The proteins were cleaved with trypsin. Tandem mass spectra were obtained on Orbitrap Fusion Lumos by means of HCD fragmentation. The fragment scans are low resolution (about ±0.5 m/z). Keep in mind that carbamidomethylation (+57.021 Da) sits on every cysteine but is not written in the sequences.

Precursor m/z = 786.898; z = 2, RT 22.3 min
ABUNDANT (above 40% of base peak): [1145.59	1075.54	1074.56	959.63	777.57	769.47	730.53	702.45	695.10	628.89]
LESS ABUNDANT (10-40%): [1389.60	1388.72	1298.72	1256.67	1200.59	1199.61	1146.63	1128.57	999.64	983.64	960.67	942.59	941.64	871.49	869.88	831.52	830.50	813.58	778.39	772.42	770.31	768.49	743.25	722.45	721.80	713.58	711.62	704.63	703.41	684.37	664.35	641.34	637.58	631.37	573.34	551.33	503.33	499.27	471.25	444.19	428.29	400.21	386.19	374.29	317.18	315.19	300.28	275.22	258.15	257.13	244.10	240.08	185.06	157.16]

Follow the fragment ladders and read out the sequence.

Taking the precursor at m/z 786.898 with its charge of 2+, we get a neutral mass of 1571.781 Da.

Here is the y series, read from the C-terminus and starting from water plus a proton (19.018):
y2 275.22: +256.20 = maybe K/Q + K/Q
y3 374.29: +99.07 = V
y4 503.33: +129.04 = E
y5 631.37: +128.04 = K/Q
y6 702.45: +71.08 = A
y7 830.50: +128.05 = K/Q
y8 959.63: +129.13 = E
y9 1074.56: +114.93 = D
y10 1145.59: +71.03 = A
y12 1388.72: +243.13 = possibly D + K/Q, or E + N, or G + W, or R + S
From the last y ion to the whole peptide (MH+): 184.07 = possibly A + L/I, or P + S

b ions read from the N-terminal end; the starting point is a proton (1.007):
b2 185.06: +184.05 = possibly A + L/I, or P + S
b3 300.28: +115.22 = D
b4 428.29: +128.01 = K/Q
b5 499.27: +70.98 = A
b7 743.25: +243.98 = possibly D + E, or F + P, or L/I + M, or M(+15.99) + P
b8 871.49: +128.24 = K/Q
b? 1199.61: +328.12 = a gap (residues unknown)
b? 1298.72: +99.11 = V
What remains between the final b ion and the whole peptide (MH+, less water)? 256.06 = maybe K/Q + K/Q

Sequence with mass gaps: [184.05]D(K/Q)ADE(K/Q)A(K/Q)EV[256.20].

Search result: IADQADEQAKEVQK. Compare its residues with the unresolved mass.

Gap 184.05 -> IA (184.121)
Gap 256.20 -> QK (256.154)
The peptide's calculated mass is 1571.779 Da.

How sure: 0.99
Labelled peaks: 157.16 [a2], 185.06 [b2], 257.13 [y2-18], 258.15 [y2-17], 275.22 [y2], 300.28 [b3], 374.29 [y3], 400.21 [a4], 428.29 [b4], 471.25 [a5], 499.27 [b5], 503.33 [y4], 573.34 [y10(2+)], 631.37 [y5], 637.58 [y11(2+)], 684.37 [y6-18], 695.10 [y12(2+)], 702.45 [y6], 703.41 [y6 iso1], 730.53 [y13(2+)], 743.25 [b7], 777.57 [prec-18(2+)], 830.50 [y7], 831.52 [y7 iso1], 871.49 [b8], 959.63 [y8], 960.67 [y8 iso1], 1074.56 [y9], 1075.54 [y9 iso1], 1128.57 [y10-17], 1145.59 [y10], 1146.63 [y10 iso1], 1199.61 [b11], 1200.59 [b11 iso1], 1256.67 [y11-17], 1298.72 [b12], 1388.72 [y12], 1389.60 [y12 iso1]